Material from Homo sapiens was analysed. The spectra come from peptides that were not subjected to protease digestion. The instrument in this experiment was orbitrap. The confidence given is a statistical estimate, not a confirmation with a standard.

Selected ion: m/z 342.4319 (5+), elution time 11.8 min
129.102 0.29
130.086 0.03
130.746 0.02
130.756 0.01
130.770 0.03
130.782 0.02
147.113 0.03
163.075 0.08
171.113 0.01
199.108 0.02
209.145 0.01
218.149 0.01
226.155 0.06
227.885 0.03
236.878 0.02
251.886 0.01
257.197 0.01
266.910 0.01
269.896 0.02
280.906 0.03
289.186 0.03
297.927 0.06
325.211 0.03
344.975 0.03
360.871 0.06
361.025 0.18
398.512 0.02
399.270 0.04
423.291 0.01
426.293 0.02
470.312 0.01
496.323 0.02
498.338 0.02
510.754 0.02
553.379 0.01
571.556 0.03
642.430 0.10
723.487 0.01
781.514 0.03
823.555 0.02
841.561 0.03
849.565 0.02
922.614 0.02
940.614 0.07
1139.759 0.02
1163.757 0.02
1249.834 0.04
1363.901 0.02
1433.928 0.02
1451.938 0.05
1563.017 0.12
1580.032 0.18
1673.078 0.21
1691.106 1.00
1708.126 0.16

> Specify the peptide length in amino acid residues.
Residues: 16.

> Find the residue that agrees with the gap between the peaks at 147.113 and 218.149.
Spacing 71.036 -> alanine (A), residue mass 71.037.

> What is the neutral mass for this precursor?
The m/z less the proton mass (1.00728), all multiplied by 5, is 1707.123 Da.

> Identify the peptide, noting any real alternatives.
KSPKKAKVAKPKKAAK
ID confidence: 99%

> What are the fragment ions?
| m/z | ion |
|---|---|
| 129.102 | y1-H2O |
| 130.086 | y1-NH3 |
| 147.113 | y1 |
| 199.108 | b2-NH3 |
| 209.145 | y4++ |
| 218.149 | y2 |
| 289.186 | y3 |
| 399.270 | y4-H2O |
| 423.291 | y12+++ |
| 496.323 | int(PKKAA) |
| 498.338 | y14+++ |
| 553.379 | int(PKKAK) |
| 642.430 | y6 |
| 781.514 | b15++ |
| 841.561 | y8 |
| 849.565 | b8-H2O |
| 1139.759 | y11 |
| 1163.757 | b11 |
| 1563.017 | y15-NH3 |
| 1580.032 | y15 |
| 1708.126 | precursor |